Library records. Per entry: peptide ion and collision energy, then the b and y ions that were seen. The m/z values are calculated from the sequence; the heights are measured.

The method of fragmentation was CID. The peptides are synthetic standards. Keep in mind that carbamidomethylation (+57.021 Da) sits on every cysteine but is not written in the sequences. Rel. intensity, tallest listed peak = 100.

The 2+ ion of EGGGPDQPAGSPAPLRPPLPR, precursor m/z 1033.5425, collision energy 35
579.3613 Th, 10 (y5); 664.8935 Th, 2 (y13++); 713.4199 Th, 9 (y14++); 777.4492 Th, 100 (y15++); 834.9626 Th, 1 (y16++); 883.4890 Th, 1 (y17++);
911.9998 Th, 4 (y18++); 940.5105 Th, 6 (y19++); 945.5992 Th, 3 (y8); 953.3959 Th, 1 (b11); 969.0212 Th, 32 (y20++); 1016.6364 Th, 6 (y9);
1113.6891 Th, 4 (y10); 1257.7427 Th, 1 (y12); 1487.7238 Th, 5 (b16); 1891.9661 Th, 1 (b20)

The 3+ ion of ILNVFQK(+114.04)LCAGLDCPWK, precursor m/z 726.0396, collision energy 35
227.1754 Th, 6 (b2); 295.6414 Th, 1 (y4++); 333.1921 Th, 1 (y2); 341.2183 Th, 8 (b3); 430.2449 Th, 6 (y3); 438.2076 Th, 2 (y7++);
440.2867 Th, 12 (b4); 473.7262 Th, 3 (y8++); 479.2794 Th, 1 (b7++); 535.8215 Th, 3 (b8++); 553.7415 Th, 19 (y9++); 587.3552 Th, 14 (b5);
590.2755 Th, 15 (y4); 610.2836 Th, 11 (y10++); 615.8368 Th, 4 (b9++); 651.3553 Th, 14 (b10++); 679.8661 Th, 5 (b11++); 705.3025 Th, 23 (y5);
715.4138 Th, 10 (b6); 731.3525 Th, 2 (y11++); 736.4081 Th, 2 (b12++); 793.9216 Th, 6 (b13++); 795.3818 Th, 12 (y12++); 818.3865 Th, 10 (y6);
868.9160 Th, 100 (y13++); 873.9370 Th, 4 (b14++); 875.4080 Th, 39 (y7); 918.4502 Th, 15 (y14++); 922.4633 Th, 3 (b15++); 946.4451 Th, 27 (y8);
957.5516 Th, 11 (b7); 975.4717 Th, 56 (y15++); 1015.5030 Th, 11 (b16++); 1032.0137 Th, 13 (y16++); 1070.6357 Th, 8 (b8); 1106.4757 Th, 14 (y9);
1219.5598 Th, 2 (y10); 1230.6664 Th, 2 (b9)

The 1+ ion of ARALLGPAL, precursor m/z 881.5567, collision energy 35
299.1826 Th, 9 (b3); 300.1918 Th, 23 (y3); 357.2133 Th, 32 (y4); 412.2667 Th, 18 (b4); 470.2973 Th, 23 (y5); 525.3508 Th, 41 (b5);
582.3722 Th, 36 (b6); 583.3813 Th, 9 (y6); 654.4185 Th, 5 (y7); 679.4250 Th, 5 (b7); 750.4621 Th, 100 (b8)

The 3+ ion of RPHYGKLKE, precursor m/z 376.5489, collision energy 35
148.0604 Th, 2 (y1); 195.1234 Th, 2 (y3++); 196.1137 Th, 1 (b3++); 254.1611 Th, 58 (b2); 277.6453 Th, 1 (b4++); 369.2133 Th, 9 (y6++);
370.2036 Th, 14 (b6++); 391.2201 Th, 6 (b3); 426.7456 Th, 2 (b7++); 437.7427 Th, 100 (y7++); 490.7931 Th, 8 (b8++); 574.3559 Th, 6 (y5);
737.4192 Th, 3 (y6)

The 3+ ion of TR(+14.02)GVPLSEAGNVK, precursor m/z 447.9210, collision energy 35
147.1128 Th, 1 (y1); 214.6344 Th, 1 (b4++); 246.1812 Th, 3 (y2); 263.1608 Th, 24 (b5++); 309.1663 Th, 5 (y6++); 319.7029 Th, 72 (b6++);
352.6823 Th, 60 (y7++); 360.2242 Th, 3 (y3); 363.2189 Th, 55 (b7++); 409.2243 Th, 2 (y8++); 417.2456 Th, 73 (y4); 428.2616 Th, 97 (b4);
457.7507 Th, 14 (y9++); 463.2587 Th, 100 (b9++); 488.2827 Th, 55 (y5); 491.7694 Th, 4 (b10++); 548.7909 Th, 5 (b11++); 598.3251 Th, 9 (b12++);
617.3253 Th, 30 (y6); 638.3984 Th, 37 (b6); 704.3574 Th, 49 (y7); 725.4304 Th, 10 (b7); 817.4414 Th, 1 (y8); 854.4730 Th, 1 (b8)

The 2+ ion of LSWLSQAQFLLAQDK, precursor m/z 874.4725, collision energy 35
262.1397 Th, 6 (y2); 387.2027 Th, 13 (b3); 390.1983 Th, 12 (y3); 461.2354 Th, 67 (y4); 500.2867 Th, 11 (b4); 574.3195 Th, 52 (y5);
587.3188 Th, 4 (b5); 681.3748 Th, 3 (y12++); 687.4036 Th, 28 (y6); 715.3774 Th, 12 (b6); 774.4145 Th, 46 (y13++); 786.4145 Th, 16 (b7);
817.9305 Th, 5 (y14++); 834.4720 Th, 40 (y7); 914.4730 Th, 11 (b8); 962.5306 Th, 43 (y8); 1033.5676 Th, 62 (y9); 1061.5415 Th, 11 (b9);
1161.6262 Th, 31 (y10); 1174.6255 Th, 24 (b10); 1248.6583 Th, 100 (y11); 1287.7096 Th, 33 (b11); 1358.7467 Th, 13 (b12); 1361.7423 Th, 17 (y12);
1486.8053 Th, 9 (b13); 1601.8323 Th, 3 (b14)

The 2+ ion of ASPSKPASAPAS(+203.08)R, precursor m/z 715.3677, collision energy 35
343.1612 Th, 2 (b4); 471.2562 Th, 2 (b5); 536.2675 Th, 1 (y3); 544.2908 Th, 6 (y9++); 568.3090 Th, 2 (b6); 628.3119 Th, 1 (b12++);
633.3203 Th, 12 (y4); 636.3331 Th, 43 (y11++); 639.3461 Th, 2 (b7); 679.8492 Th, 4 (y12++); 704.3574 Th, 4 (y5); 791.3893 Th, 3 (y6);
797.4152 Th, 6 (b9); 862.4265 Th, 2 (y7); 959.4792 Th, 100 (y8); 965.5051 Th, 1 (b11); 1087.5742 Th, 3 (y9); 1174.6062 Th, 1 (y10)

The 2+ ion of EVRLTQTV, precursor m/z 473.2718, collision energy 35
219.1339 Th, 43 (y2); 229.1183 Th, 4 (b2); 347.1925 Th, 11 (y3); 359.2163 Th, 3 (y6++); 364.2085 Th, 3 (b6++); 385.2194 Th, 9 (b3);
408.7505 Th, 1 (y7++); 414.7323 Th, 100 (b7++); 448.2402 Th, 5 (y4); 498.3035 Th, 6 (b4); 561.3243 Th, 7 (y5); 599.3511 Th, 13 (b5);
717.4254 Th, 12 (y6); 727.4097 Th, 45 (b6); 828.4574 Th, 18 (b7)

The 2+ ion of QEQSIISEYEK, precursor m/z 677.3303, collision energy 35
258.1085 Th, 7 (b2); 439.2187 Th, 18 (y3); 568.2613 Th, 14 (y4); 586.2831 Th, 7 (b5); 655.2933 Th, 86 (y5); 699.3672 Th, 4 (b6);
768.3774 Th, 100 (y6); 881.4615 Th, 14 (y7); 968.4935 Th, 21 (y8); 1096.5521 Th, 14 (y9)

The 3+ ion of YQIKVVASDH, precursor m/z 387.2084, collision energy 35
136.0555 Th, 19 (y2++); 156.0768 Th, 6 (y1); 215.0901 Th, 5 (y4++); 264.6243 Th, 17 (y5++); 267.1577 Th, 1 (b4++); 271.1037 Th, 3 (y2);
292.1292 Th, 39 (b2); 314.1585 Th, 9 (y6++); 316.6920 Th, 14 (b5++); 358.1357 Th, 27 (y3); 366.2262 Th, 30 (b6++); 378.2060 Th, 57 (y7++);
401.7447 Th, 2 (b7++); 405.2133 Th, 15 (b3); 429.1729 Th, 85 (y4); 434.7480 Th, 100 (y8++); 498.7773 Th, 17 (y9++); 502.7742 Th, 2 (b9++);
528.2413 Th, 22 (y5); 533.3082 Th, 8 (b4); 627.3097 Th, 16 (y6); 632.3766 Th, 23 (b5); 731.4450 Th, 4 (b6)

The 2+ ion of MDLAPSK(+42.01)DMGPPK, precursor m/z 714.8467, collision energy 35
244.1656 Th, 7 (y2); 247.0747 Th, 4 (b2); 341.2183 Th, 5 (y3); 360.1588 Th, 16 (b3); 398.2398 Th, 2 (y4); 431.1959 Th, 16 (b4);
499.7524 Th, 21 (y9++); 529.2803 Th, 3 (y5); 535.2710 Th, 9 (y10++); 591.8130 Th, 6 (y11++); 644.3073 Th, 3 (y6); 785.3862 Th, 2 (b7);
814.4128 Th, 1 (y7); 900.4131 Th, 2 (b8); 901.4448 Th, 3 (y8); 998.4976 Th, 100 (y9); 1031.4536 Th, 2 (b9); 1069.5347 Th, 11 (y10);
1088.4751 Th, 6 (b10); 1185.5278 Th, 4 (b11)

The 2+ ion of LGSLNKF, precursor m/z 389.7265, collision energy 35
166.0863 Th, 79 (y1); 171.1128 Th, 44 (b2); 258.1448 Th, 17 (b3); 261.1577 Th, 5 (y4++); 294.1812 Th, 11 (y2); 304.6738 Th, 12 (y5++);
307.1870 Th, 12 (b6++); 333.1845 Th, 5 (y6++); 371.2289 Th, 27 (b4); 408.2242 Th, 30 (y3); 485.2718 Th, 8 (b5); 521.3082 Th, 23 (y4);
608.3402 Th, 100 (y5); 613.3668 Th, 48 (b6); 665.3617 Th, 58 (y6)